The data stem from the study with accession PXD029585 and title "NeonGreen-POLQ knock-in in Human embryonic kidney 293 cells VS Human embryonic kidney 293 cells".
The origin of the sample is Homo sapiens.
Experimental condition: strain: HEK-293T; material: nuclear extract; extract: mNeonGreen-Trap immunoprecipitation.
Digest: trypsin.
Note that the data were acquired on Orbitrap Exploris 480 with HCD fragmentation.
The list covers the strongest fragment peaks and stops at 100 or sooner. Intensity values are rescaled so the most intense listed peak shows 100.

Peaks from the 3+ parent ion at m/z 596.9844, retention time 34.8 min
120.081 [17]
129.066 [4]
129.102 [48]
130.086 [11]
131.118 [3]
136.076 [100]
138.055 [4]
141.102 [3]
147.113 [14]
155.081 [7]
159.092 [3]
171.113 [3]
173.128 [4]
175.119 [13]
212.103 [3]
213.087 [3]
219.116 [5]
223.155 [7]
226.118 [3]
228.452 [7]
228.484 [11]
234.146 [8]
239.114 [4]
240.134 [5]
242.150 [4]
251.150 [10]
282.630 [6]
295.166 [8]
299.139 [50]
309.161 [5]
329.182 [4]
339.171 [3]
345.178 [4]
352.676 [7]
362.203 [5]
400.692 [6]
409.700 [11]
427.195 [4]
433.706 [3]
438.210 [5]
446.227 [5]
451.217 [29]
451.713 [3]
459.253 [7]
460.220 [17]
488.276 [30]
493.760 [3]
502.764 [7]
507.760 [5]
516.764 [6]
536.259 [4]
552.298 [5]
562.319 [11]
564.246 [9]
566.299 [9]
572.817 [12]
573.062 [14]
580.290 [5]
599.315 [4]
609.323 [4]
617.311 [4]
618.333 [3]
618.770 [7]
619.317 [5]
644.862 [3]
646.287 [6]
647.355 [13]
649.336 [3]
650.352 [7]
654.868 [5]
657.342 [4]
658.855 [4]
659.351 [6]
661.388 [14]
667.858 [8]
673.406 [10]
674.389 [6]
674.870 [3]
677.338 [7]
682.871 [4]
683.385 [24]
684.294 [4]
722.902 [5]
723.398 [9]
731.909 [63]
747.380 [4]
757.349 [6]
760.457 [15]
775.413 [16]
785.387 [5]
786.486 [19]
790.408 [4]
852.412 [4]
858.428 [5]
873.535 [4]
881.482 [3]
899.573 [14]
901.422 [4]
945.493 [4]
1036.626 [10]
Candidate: YYPGGSQHLISRPSVK
Confidence in the match: firm
Formula: C81H125N23O23
Monoisotopic mass: 1787.9319 Da
Precursor mass error: -0.3 ppm
Matched intensity: 45%
Backbone bonds with an ion: 8 of 15
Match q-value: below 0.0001
From protein: Kinase D-interacting substrate of 220 kDa (KIDINS220, Q9ULH0)
Location: 1150-1165
Species: Homo sapiens
Measured neutral mass: 1787.931 Da
Stretches of unproven order: G5-Q7, S11-V15
Peak annotations:
y1-H2O	129.102
y1-NH3	130.086
Y immonium	136.076
y1	147.113
internal PGG	212.103
a2	299.139
internal PGGSQ	427.195
y14^3	488.276
y12^2	654.868
y6	673.406
y13-H2O^2	674.389
y13-NH3^2	674.870
y13^2	683.385
y14-H2O^2	722.902
y14-NH3^2	723.398
y14^2	731.909
y7	786.486
y8	899.573
y9	1036.626